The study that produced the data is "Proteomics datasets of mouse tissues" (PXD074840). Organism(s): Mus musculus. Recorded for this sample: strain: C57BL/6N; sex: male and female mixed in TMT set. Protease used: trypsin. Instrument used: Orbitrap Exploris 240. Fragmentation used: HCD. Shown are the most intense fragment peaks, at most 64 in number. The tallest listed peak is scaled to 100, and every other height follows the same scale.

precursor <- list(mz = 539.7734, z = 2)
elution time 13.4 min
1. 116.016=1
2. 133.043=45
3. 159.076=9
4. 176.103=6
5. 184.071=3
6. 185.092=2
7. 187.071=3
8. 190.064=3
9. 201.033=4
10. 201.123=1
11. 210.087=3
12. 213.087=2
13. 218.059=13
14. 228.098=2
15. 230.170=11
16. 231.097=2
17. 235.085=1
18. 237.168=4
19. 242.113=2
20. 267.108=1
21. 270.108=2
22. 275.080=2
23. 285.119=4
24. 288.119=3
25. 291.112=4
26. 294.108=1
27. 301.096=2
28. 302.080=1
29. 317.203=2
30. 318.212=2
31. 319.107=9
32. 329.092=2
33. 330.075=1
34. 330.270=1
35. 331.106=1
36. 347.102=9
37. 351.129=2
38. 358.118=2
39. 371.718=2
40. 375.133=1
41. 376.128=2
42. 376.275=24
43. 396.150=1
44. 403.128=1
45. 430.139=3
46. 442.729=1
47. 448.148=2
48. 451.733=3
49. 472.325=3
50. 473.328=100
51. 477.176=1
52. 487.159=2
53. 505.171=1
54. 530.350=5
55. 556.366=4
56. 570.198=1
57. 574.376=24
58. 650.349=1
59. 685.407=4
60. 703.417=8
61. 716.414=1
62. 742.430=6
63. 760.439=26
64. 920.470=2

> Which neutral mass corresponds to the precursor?
Mass (neutral) 1077.532 Da, computed as (m/z − 1.00728) × 2.

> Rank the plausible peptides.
{"TGC(+57.02)GETPK(+229.16)": "99%"}

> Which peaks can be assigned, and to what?
473.328 y2
133.043 imm C(cam)
760.439 y5
574.376 y3
376.275 y1
218.059 int GC(+57.02)
230.170 tag ion
347.102 int C(+57.02)GE
319.107 b3
159.076 b2
703.417 y4
742.430 y5-H2O
291.112 a3
556.366 y3-H2O
685.407 y4-H2O
288.119 int GET
190.064 int GC(+57.02)-CO
451.733 y6-H2O^2
187.071 int GE
213.087 int ET-H2O
270.108 int GET-H2O
301.096 b3-H2O
376.128 b4
487.159 b5-H2O
275.080 int GC(+57.02)G
448.148 int C(+57.02)GET
231.097 int ET
329.092 int C(+57.02)GE-H2O
371.718 y5-H2O^2
920.470 y6
358.118 b4-H2O
505.171 b5
477.176 a5

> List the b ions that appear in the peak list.
b2, b3, b4 and b5.

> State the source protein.
Sarcalumenin (Srl, Q7TQ48), residues 459 to 466.